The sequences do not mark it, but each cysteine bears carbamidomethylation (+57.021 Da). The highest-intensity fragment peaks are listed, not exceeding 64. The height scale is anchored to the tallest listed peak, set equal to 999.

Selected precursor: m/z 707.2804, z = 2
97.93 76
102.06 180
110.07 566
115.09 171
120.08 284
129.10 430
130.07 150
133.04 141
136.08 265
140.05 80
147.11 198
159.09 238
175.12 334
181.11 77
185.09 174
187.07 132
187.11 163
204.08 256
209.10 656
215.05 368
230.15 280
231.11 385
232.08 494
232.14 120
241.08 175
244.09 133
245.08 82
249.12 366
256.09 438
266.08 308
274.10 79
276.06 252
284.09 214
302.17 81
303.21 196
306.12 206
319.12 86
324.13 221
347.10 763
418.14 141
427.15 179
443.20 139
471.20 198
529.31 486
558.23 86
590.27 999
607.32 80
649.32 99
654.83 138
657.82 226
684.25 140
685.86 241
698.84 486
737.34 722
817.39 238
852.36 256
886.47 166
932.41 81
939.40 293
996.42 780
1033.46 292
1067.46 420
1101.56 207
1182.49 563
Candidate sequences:
  ACDAGSDFPCTGR [very strong]
Modified residues: only the fixed ones
Formula: C55H84N18O22S2
Error: +1.0 ppm
Intensity explained: 38%
Cleavages seen: 9 of 12
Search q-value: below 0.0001
Measured neutral mass: 1412.546 Da
Residues the ladder does not order: A1-C2, P9-T11
Peak assignments:
175.12: y1
232.14: y2
590.27: y5
737.34: y6
852.36: y7
939.40: y8
996.42: y9
1067.46: y10
1182.49: y11
232.08: b2
347.10: b3
418.14: b4
204.08: a2
244.09: DAG internal
120.08: immonium F
133.04: immonium C(cam)

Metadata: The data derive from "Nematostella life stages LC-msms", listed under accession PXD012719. The sample analysed here came from Nematostella vectensis. Digest: trypsin. Fragmentation: HCD; instrument: Q Exactive.